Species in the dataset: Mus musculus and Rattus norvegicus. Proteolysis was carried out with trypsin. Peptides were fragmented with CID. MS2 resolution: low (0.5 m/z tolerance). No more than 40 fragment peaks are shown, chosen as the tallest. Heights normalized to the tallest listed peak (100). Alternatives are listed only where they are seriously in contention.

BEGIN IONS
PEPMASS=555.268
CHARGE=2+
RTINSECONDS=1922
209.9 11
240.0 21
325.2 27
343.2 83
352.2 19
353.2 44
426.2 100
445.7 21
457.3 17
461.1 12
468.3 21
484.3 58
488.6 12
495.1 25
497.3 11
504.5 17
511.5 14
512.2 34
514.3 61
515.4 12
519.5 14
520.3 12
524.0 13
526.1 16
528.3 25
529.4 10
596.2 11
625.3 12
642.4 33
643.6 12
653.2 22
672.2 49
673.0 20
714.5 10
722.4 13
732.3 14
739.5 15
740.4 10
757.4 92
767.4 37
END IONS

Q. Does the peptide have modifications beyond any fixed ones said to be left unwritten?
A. Yes, modified as follows: formylation on the N-terminus.

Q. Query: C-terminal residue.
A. R (arginine).

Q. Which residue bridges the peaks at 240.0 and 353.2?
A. The interval measures 113.2 and matches leucine or isoleucine (L/I), residue mass 113.1.

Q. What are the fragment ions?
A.
  240.0 b(2)
  325.2 a(3) or y(3)-H2O
  343.2 y(3)
  353.2 b(3)
  457.3 y(4)
  468.3 b(4)
  484.3 y(9)++
  514.3 y(5)
  515.4 y(5) M+1
  596.2 b(5)
  625.3 y(6)-NH3 or a(6)
  642.4 y(6)
  653.2 b(6)
  757.4 y(7)
  767.4 b(7)

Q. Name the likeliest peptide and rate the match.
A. (+27.99)-NPIDQGNPAR
Assignment confidence: 0.90
Lower-ranked matches: none in contention

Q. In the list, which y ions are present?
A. y3, y4, y5, y6, y7 and y9.